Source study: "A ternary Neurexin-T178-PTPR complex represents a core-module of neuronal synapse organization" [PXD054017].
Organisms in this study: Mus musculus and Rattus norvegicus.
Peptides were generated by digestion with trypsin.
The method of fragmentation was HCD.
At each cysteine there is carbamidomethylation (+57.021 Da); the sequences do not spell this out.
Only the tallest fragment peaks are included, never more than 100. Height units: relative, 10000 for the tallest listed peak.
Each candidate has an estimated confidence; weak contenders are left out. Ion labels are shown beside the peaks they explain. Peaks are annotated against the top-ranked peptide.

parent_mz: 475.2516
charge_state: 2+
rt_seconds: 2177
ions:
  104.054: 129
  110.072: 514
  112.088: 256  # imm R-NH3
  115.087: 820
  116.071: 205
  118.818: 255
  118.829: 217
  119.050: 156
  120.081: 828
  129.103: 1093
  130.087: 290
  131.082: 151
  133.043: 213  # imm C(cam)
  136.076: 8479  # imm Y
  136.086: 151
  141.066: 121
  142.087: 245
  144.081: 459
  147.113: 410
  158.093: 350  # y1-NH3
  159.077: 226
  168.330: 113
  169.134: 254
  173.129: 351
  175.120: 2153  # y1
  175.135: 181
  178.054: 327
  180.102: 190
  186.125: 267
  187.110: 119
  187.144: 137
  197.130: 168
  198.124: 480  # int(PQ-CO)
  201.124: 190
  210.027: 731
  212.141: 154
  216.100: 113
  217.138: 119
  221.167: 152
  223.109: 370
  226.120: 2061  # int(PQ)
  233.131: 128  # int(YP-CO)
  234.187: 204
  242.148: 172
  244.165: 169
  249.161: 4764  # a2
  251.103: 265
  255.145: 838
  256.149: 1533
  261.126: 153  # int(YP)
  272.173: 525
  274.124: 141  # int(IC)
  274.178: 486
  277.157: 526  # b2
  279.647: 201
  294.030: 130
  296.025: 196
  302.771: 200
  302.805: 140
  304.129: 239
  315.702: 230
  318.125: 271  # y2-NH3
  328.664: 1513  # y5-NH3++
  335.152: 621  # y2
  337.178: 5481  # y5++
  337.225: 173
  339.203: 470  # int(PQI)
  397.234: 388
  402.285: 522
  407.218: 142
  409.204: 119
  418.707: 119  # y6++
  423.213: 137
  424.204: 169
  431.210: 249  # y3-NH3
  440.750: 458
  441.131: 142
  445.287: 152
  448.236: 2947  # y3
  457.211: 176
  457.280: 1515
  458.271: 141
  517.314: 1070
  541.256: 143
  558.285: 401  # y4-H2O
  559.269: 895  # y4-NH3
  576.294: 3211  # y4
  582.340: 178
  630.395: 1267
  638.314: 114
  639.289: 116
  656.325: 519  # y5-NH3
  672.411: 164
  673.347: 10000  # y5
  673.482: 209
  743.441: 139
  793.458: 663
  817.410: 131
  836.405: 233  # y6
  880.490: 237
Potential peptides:
#1 LYPQICR (confidence 0.99)
Mods: only the fixed ones | Molecular formula: C42H68N12O11S | Calculated mass: 948.4851 Da | Mass error: +3.7 ppm | Intensity explained: 66% | Order not fixed by the main ion series: none